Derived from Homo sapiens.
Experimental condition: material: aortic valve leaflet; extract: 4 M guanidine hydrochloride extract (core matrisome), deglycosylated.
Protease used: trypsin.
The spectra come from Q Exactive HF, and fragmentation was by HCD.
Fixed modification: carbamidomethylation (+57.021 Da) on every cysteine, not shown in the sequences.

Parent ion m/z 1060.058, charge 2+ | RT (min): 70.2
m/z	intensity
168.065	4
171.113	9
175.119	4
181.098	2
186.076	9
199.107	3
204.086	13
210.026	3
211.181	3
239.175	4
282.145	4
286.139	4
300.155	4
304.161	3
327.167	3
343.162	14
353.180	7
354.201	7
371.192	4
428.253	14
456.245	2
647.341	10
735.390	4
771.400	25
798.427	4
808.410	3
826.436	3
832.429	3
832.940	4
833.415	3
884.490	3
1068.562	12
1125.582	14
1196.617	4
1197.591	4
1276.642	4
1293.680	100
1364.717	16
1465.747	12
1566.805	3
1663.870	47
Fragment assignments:
175.119 y(1) +R
304.161 y(2) +E
771.400 y(6)
884.490 y(7) +L
1068.562 y(9) +PS
1125.582 y(10) +G
1196.617 y(11) +A
1293.680 y(12) +P
647.341 y(12)++
1364.717 y(13) +A
1465.747 y(14) +T
1566.805 y(15) +T
1663.870 y(16) +P
832.429 y(16)++
171.113 b(2) +GL
286.139 b(3) +D
343.162 b(4) +G
456.245 b(5) +L
826.436 b(9)
1276.642 y(12)-NH3
808.410 b(9)-H2O
428.253 a(5)
181.098 internal PT-H2O
199.107 internal PT
282.145 internal PTT-H2O
300.155 internal PTT
353.180 internal IQE-H2O
371.192 internal IQE
ID: GLDGLPTTAPAGPSLPIQEER - high
PTMs: none; Chemical formula: C92H151N25O32; Share of listed intensity explained: 84%; Bonds covered: 15 of 20; Protein's organism: Homo sapiens; Neutral mass: 2118.101 Da; Residues whose order the peaks leave open: G1-L2, P13-S14, P16-E19